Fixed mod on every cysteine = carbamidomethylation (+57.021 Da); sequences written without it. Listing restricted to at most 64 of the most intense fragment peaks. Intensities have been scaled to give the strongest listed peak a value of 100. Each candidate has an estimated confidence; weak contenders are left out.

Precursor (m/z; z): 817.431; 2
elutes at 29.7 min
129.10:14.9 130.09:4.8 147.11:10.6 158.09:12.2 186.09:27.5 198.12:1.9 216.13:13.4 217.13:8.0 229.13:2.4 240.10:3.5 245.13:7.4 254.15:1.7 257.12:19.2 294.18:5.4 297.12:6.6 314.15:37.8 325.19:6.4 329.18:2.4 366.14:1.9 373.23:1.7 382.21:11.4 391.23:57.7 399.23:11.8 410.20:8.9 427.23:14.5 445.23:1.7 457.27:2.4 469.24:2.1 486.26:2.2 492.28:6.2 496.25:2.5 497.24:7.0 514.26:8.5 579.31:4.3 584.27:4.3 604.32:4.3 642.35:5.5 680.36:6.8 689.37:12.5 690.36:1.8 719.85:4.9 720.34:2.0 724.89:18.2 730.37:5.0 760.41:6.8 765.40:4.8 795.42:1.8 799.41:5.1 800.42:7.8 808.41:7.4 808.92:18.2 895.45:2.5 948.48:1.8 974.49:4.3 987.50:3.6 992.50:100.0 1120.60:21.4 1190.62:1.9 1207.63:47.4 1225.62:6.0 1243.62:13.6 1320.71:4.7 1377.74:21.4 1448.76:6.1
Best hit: NAAGLSKPSQTSTPFK [secure]
Monoisotopic mass: 1632.8471 Da | Bond coverage: 14 of 15 | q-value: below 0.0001 | Precursor neutral mass: 1632.847 Da
What each peak is: 129.10 -> y1-H2O, 130.09 -> y1-NH3, 147.11 -> y1, 158.09 -> a2, 186.09 -> b2, 198.12 -> SK-H2O internal, 216.13 -> SK internal, 217.13 -> PF-CO internal, 229.13 -> a3, 240.10 -> b3-NH3, 245.13 -> PF internal, 257.12 -> b3, 294.18 -> y2, 297.12 -> b4-NH3, 314.15 -> b4, 329.18 -> AGLS internal, 373.23 -> y3-H2O, 391.23 -> y3, 399.23 -> a5, 410.20 -> b5-NH3, 427.23 -> b5, 469.24 -> b10-NH3++, 492.28 -> y4, 496.25 -> b6-H2O, 497.24 -> b6-NH3, 514.26 -> b6, 579.31 -> y5, 604.32 -> y11++, 642.35 -> b7, 680.36 -> y6, 689.37 -> y13++, 724.89 -> y14++, 760.41 -> y15++, 808.92 -> p-NH3++, 895.45 -> y8, 974.49 -> y9-H2O, 992.50 -> y9, 1120.60 -> y10, 1207.63 -> y11, 1225.62 -> b13-H2O, 1243.62 -> b13, 1320.71 -> y12, 1377.74 -> y13, 1448.76 -> y14

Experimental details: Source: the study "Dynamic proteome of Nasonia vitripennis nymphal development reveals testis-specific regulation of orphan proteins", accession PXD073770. Material from Nasonia vitripennis was analysed. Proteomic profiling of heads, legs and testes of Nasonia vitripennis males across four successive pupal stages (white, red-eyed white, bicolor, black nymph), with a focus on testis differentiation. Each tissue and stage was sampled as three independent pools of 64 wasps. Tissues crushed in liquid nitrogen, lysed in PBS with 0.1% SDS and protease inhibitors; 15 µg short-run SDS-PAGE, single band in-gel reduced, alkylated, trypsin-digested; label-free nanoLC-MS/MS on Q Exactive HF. Proteins were subjected to digestion with trypsin. MS used: Q Exactive HF.